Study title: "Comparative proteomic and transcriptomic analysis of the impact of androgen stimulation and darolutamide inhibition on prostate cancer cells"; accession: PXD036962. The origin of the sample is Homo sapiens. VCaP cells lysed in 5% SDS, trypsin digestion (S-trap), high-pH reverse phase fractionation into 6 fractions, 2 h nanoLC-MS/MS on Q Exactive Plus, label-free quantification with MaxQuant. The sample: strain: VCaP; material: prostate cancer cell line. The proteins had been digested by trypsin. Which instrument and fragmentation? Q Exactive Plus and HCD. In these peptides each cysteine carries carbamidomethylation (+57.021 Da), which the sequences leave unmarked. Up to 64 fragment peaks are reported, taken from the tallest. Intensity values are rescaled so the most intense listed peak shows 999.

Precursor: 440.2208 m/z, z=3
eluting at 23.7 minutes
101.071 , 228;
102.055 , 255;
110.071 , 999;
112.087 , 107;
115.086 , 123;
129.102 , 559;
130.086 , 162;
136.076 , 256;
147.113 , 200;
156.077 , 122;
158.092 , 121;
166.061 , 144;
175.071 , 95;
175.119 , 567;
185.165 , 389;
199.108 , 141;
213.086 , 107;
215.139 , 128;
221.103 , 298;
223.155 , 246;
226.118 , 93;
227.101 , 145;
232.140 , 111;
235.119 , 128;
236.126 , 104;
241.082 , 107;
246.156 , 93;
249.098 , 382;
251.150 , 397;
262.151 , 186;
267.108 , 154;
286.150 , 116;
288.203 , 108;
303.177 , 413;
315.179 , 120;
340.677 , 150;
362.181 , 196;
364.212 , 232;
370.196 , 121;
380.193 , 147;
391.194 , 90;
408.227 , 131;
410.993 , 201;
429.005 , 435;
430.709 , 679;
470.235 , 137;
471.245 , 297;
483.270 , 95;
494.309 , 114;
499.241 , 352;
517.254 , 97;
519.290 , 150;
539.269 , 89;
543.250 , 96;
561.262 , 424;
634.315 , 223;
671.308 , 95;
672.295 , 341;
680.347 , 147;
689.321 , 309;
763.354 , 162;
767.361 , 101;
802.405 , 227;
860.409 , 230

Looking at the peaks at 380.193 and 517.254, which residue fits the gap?
The gap amounts to 137.061; the matching residue is histidine (H) at residue mass 137.059.

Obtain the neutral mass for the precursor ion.
1317.641 Da, found by subtracting 1.00728 from the m/z and multiplying the difference by 3.

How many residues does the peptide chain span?
A total of 10 residues.

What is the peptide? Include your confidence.
EHLHLQEEQR
Probability correct: 0.99

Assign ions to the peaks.
101.07  Imm-Q
102.06  a1
110.07  Imm-H
112.09  Imm-R-NH3
158.09  y1-NH3
175.12  y1
249.10  b2-H2O
267.11  b2
286.15  y2-NH3
303.18  y2
362.18  b3-H2O
380.19  b3
470.24  y7++
499.24  b4-H2O
517.25  b4
543.25  y4-H2O
561.26  y4
671.31  y5-H2O
672.30  y5-NH3
689.32  y5
802.41  y6

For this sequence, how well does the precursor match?
From the calculated m/z, 440.2215, an error of -1.5 ppm follows.

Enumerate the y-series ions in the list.
y1, y2, y4, y5, y6 and y7.

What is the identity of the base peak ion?
The peak at m/z 110.071 belongs to Imm-H, i.e. the immonium ion of histidine.

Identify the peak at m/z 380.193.
The peak at m/z 380.193 is assigned to b3, which represents the first 3 residues (EHL), charge 1+.